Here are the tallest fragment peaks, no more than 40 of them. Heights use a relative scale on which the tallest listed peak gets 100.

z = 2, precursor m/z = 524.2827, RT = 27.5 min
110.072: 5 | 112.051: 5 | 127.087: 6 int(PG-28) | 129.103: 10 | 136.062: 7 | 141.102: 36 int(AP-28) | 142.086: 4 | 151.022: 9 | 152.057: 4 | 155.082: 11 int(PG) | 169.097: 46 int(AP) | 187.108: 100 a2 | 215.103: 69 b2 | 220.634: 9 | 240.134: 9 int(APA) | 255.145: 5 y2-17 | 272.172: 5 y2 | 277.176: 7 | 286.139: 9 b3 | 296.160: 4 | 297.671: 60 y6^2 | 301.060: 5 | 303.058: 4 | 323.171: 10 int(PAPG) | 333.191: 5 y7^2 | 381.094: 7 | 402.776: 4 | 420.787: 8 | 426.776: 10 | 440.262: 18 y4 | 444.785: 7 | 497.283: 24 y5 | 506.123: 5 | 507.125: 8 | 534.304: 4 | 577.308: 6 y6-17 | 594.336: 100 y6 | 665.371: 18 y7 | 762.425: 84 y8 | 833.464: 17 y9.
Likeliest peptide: DVAPAPGPAPR
Estimated confidence: firm, 99%
Chemical formula: C46H74N14O14
Explained intensity: 84%
Stretches of unproven order: D1-V2, P8-A9, P10-R11

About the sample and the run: The biological source of the sample is Homo sapiens. Sample details: material: primary macrophages; treatment: influenza A virus infection (H3N2 Udorn); time: 6 h; extract: phosphopeptide enrichment (iron affinity); method: Q Exactive positive DDA top10 HCD, 110 min gradient. Peptides were fragmented with HCD.